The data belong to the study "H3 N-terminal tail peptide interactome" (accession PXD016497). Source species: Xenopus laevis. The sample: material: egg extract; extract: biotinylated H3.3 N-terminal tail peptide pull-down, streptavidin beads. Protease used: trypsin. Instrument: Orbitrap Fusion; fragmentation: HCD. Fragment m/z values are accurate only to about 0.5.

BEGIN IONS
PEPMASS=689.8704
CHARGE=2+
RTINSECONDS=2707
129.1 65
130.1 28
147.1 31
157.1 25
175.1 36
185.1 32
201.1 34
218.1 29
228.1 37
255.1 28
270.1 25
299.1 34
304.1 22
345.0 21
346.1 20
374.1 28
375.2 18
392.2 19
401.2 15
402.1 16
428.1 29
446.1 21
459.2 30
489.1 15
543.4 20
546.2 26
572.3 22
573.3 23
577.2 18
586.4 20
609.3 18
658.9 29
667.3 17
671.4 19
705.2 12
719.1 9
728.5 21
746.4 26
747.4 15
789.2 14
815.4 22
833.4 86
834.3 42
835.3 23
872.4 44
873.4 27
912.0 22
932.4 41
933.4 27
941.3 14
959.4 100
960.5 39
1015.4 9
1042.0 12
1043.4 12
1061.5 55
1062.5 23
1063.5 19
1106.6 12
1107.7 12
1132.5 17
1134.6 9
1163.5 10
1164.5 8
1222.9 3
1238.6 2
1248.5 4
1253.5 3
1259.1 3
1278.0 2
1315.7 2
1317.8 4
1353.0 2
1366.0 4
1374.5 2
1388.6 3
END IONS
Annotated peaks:
147.1 y1
218.1 y2
459.2 y4
572.3 y5
671.4 y6
728.5 y7
815.4 y8
872.4 y9
959.4 y10
1106.6 y11
1163.5 y12
129.1 y1-H2O
201.1 y2-NH3
255.1 b4-H2O
402.1 b5-H2O
489.1 b6-H2O
546.2 b7-H2O
789.2 b10-H2O
1015.4 b12-H2O
392.2 a5
873.4 y9 isotope
960.5 y10 isotope
1164.5 y12 isotope
Putative peptide: GGTGFSGSGVLLQAK [99%]
Modified residues: none
Chemical formula: C60H99N17O20
Theoretical neutral mass: 1377.7252 Da
Precursor error: +0.7 ppm
Intensity explained: 38%
Bond coverage: 11 of 14
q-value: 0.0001